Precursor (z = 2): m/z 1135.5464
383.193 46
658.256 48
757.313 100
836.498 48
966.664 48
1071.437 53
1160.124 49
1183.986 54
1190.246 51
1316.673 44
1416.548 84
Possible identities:
1. DC[Carbamidomethyl]VGPEVENAC[Carbamidomethyl]ANPAAGTVILL [tentative, 60%]
2. anything else [tentative, 40%]
Precursor neutral mass: 2269.078 Da
Fragment matches:
383.193 46 internal VGPE
658.256 48 b6
757.313 100 b7
836.498 48 unknown
966.664 48 unknown
1071.437 53 b10
1160.124 49 unknown
1183.986 54 unknown
1190.246 51 unknown
1316.673 44 unknown
1416.548 84 b13

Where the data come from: Material from Mus musculus was analysed. Sample conditions: strain: EB5 mouse embryonic stem cells expressing biotinylated dCas9; material: soluble chromatin; treatment: control guide RNA targeting Gal4 binding sequence (gRNA4); extract: streptavidin affinity purification, on-bead trypsin digestion. The peptides come from proteins digested with trypsin. Instrument used: Q Exactive. Fragmentation used: HCD.